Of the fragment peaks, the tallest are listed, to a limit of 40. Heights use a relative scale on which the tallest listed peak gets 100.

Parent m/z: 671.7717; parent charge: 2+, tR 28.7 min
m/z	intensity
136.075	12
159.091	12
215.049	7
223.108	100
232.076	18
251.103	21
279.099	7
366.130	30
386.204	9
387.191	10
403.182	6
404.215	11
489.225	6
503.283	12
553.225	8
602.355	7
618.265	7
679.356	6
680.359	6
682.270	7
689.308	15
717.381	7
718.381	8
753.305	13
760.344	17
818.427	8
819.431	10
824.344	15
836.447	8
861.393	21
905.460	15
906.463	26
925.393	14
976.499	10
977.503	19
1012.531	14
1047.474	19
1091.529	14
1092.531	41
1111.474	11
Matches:
1) AC[Carbamidomethyl]WTAAEAC[Carbamidomethyl]M[Oxidation]R [confident, 99%]
Chemical formula: C53H83N17O18S3
Error: +1.8 ppm
Bonds covered: 6 of 10
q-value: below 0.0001
Order not shown by the fragments: A1-C2, A8-R11
Matched peaks: 159.091 (imm. W), 232.076 (b2), 489.225 (y4-CH4SO), 553.225 (y4), 682.270 (y5), 689.308 (y6-CH4SO), 753.305 (y6), 760.344 (y7-CH4SO), 824.344 (y7), 861.393 (y8-CH4SO), 925.393 (y8), 1047.474 (y9-CH4SO), 1111.474 (y9)
Probably mixed in: SYDASTDVVQEK, charge 2, m/z 671.31; its peaks: 251.103 (b2), 366.130 (b3), 404.215 (y3), 503.283 (y4), 602.355 (y5), 717.381 (y6), 818.427 (y7), 905.460 (y8), 976.499 (y9), 1091.529 (y10)

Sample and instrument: The sample material stems from Toxoplasma gondii ME49. The peptides result from digestion with trypsin. Instrument = Orbitrap Eclipse.